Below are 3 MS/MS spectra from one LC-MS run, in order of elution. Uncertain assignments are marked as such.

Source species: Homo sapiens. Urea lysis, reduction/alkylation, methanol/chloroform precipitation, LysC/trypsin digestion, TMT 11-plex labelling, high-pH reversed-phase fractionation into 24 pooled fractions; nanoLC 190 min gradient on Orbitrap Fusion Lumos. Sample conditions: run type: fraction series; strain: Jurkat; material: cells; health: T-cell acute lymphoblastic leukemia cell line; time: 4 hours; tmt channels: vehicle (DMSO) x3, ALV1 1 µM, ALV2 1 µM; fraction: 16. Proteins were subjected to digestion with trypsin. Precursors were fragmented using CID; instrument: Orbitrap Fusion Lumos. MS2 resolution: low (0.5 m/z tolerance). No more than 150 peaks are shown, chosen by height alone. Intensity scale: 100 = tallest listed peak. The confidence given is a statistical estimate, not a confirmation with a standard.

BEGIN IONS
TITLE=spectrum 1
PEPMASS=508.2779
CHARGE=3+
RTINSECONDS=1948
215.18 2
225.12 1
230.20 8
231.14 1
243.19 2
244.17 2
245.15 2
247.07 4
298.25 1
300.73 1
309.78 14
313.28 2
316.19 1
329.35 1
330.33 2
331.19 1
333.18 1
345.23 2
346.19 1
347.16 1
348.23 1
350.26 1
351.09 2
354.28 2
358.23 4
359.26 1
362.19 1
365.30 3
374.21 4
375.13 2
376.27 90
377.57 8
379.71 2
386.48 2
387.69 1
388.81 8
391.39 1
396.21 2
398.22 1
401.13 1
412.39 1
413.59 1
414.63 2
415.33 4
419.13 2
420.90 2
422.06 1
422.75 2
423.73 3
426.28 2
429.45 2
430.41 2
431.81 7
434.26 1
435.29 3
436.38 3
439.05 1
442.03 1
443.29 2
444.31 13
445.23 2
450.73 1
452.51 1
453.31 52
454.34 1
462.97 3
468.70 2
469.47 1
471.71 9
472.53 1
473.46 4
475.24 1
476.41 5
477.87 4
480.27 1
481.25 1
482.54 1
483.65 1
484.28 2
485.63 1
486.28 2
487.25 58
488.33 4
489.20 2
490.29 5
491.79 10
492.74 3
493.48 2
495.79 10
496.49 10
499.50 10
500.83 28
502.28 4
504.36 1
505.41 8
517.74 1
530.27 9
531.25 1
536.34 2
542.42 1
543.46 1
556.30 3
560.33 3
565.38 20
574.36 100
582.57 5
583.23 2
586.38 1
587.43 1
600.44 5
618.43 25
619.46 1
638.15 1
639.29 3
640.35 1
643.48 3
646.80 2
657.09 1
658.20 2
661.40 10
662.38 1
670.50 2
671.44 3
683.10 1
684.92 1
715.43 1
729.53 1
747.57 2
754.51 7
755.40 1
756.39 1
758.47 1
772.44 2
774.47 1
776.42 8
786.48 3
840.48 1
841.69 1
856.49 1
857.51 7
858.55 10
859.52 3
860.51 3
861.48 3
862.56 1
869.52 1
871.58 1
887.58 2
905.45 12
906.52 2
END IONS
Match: K(+229.16)GDMDELEK(+229.16)
P(correct): 85%
Other contenders: (+229.16)-KGDMDELEK(+229.16) (confidence 10%)
Peak annotations (first sequence): 574.36 = b8(2+), 376.27 = y1, 453.31 = b6(2+), 500.83 = b7-H2O(2+), 618.43 = y3, 565.38 = b8-H2O(2+), 309.78 = y3(2+), 444.31 = b6-H2O(2+), 905.45 = b6, 661.40 = b4, 530.27 = b3, 388.81 = b5(2+), 505.41 = y2, 776.42 = b5, 431.81 = y5(2+), 600.44 = y3-H2O, 415.33 = b2, 374.21 = y4(2+), 330.33 = a1, 906.52 = b6+i, 619.46 = y3+i, 662.38 = b4+i, 531.25 = b3+i

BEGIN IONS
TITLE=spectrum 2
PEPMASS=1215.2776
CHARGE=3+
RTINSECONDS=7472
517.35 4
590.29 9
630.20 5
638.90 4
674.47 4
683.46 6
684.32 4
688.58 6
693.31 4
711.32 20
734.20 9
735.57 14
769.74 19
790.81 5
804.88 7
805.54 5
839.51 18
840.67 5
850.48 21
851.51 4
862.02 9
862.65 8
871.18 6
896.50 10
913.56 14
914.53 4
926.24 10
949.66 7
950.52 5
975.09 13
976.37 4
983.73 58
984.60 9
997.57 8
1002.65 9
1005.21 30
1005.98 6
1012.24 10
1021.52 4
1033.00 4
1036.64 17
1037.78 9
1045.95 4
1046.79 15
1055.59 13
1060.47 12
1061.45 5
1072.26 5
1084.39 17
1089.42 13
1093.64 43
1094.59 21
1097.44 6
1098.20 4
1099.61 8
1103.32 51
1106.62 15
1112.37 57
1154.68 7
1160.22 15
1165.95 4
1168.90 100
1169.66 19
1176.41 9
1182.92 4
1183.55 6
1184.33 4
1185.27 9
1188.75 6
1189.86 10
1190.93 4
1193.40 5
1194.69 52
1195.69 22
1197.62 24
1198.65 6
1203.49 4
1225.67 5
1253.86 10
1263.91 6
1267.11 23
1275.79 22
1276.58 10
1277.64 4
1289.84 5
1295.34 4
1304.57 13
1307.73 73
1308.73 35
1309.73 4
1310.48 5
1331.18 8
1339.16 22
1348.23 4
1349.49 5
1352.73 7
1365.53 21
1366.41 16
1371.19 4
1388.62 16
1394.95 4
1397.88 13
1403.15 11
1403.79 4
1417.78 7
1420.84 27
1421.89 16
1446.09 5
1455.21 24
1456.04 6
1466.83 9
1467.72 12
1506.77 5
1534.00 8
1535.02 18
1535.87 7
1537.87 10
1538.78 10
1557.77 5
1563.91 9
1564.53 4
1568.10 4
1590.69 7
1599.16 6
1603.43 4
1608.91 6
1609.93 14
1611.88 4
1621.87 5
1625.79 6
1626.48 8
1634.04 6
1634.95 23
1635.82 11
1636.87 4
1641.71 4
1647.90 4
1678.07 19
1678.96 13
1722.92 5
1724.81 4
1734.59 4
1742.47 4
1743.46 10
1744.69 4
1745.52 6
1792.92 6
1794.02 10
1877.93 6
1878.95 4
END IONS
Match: (+229.16)-GTEGHQGPLTC(+57.02)VAAN(+0.98)QDGSLILTGSVDC(+57.02)QAK(+229.16)
P(correct): 55%
Other contenders: (+229.16)-GTEGHQGPLTC(+57.02)VAANQ(+0.98)DGSLILTGSVDC(+57.02)QAK(+229.16) (confidence 35%)
Peak annotations (first sequence): 1168.90 = b21(2+), 1307.73 = y10, 983.73 = b17(2+), 1112.37 = b20(2+), 1194.69 = y9, 1093.64 = y8, 1308.73 = y10+i, 1420.84 = y11, 1455.21 = b27(2+), 1634.95 = b30(2+), 1195.69 = y9+i, 850.48 = y5, 1094.59 = y8+i, 711.32 = b5 or y11(2+), 1678.07 = y14, 769.74 = b13(2+), 839.51 = b6, 1036.64 = y7, 1421.89 = y11+i, 1160.22 = b21-H2O(2+), 1106.62 = b9, 735.57 = y4, 975.09 = b17-H2O(2+), 1678.96 = y14+i, 1397.88 = b26(2+), 1403.15 = y25(2+), 1537.87 = b13, 896.50 = b7, 1538.78 = b13+i, 734.20 = b12(2+), 1466.83 = b12, 1037.78 = y7+i, 862.65 = b15(2+), 1534.00 = y12, 949.66 = y6, 1608.91 = b14, 1792.92 = y15, 1225.67 = b22(2+), 840.67 = b6+i, 950.52 = y6+i, 851.51 = y5+i, 1348.23 = b25(2+), 1564.53 = y28(2+), 517.35 = b3

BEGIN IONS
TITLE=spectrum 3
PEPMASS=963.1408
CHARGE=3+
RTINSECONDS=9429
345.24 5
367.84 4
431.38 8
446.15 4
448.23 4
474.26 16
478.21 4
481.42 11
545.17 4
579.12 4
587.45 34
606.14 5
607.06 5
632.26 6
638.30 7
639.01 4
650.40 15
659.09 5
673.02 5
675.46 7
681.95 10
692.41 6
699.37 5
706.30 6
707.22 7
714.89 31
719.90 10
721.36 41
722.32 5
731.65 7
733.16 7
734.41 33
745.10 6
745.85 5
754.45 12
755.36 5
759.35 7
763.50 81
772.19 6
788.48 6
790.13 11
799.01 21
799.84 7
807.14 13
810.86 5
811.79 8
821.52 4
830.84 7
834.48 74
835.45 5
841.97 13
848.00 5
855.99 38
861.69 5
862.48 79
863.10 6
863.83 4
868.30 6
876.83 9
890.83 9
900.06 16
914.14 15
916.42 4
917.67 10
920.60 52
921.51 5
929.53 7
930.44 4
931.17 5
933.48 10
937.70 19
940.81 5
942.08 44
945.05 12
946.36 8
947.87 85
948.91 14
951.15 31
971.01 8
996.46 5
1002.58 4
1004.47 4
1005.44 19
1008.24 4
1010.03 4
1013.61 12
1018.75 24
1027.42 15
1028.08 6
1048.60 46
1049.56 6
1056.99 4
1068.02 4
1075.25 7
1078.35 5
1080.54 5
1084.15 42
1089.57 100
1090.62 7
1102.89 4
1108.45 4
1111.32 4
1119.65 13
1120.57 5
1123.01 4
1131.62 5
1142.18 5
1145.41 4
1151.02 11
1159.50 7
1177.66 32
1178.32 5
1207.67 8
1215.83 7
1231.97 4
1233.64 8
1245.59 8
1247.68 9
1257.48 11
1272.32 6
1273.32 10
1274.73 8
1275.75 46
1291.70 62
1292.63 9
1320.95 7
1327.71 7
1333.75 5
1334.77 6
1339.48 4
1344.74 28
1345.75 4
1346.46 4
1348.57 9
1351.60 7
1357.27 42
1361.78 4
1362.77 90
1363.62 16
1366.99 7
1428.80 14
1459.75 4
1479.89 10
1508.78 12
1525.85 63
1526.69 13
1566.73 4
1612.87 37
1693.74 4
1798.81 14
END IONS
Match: (+229.16)-DEIFQVQWSPHNETILAS(+27.99)SGTDR
P(correct): 35%
Other contenders: (+229.16)-DEIFQVQWSPHNETILASS(+27.99)GTDR (confidence 35%); (+229.16)-DEIFQVQWSPHNETILASSGT(+27.99)DR (confidence 20%)
Peak annotations (first sequence): 1089.57 = b7, 1362.77 = b9, 763.50 = y14(2+), 862.48 = b5, 834.48 = y8, 1525.85 = y14, 1291.70 = y12, 920.60 = b13(2+), 1048.60 = y10, 1275.75 = b8, 1084.15 = b16(2+), 1357.27 = b22(2+), 721.36 = y7, 855.99 = b12(2+), 1612.87 = y15, 587.45 = b3, 734.41 = b4, 1177.66 = y11, 714.89 = y13(2+), 1344.74 = b9-H2O, 1018.75 = b15-H2O(2+), 799.01 = b11(2+), 1363.62 = b9+i, 900.06 = y16(2+), 474.26 = b2, 1027.42 = b15(2+), 650.40 = y6, 1428.80 = y13, 1798.81 = y16, 1526.69 = y14+i, 807.14 = y15(2+), 1119.65 = b17(2+), 1508.78 = y14-NH3, 754.45 = y14-H2O(2+), 1013.61 = y18(2+), 1151.02 = y20(2+), 790.13 = b11-H2O(2+), 481.42 = b6(2+), 681.95 = b9(2+), 1292.63 = y12+i, 971.01 = b14(2+), 1207.67 = y21(2+), 1090.62 = b7+i, 929.53 = y9-H2O, 1272.32 = y22(2+), 1049.56 = y10+i, 345.24 = b1, 835.45 = y8+i, 722.32 = y7+i, 930.44 = y9-H2O+i, 448.23 = y4, 1459.75 = b10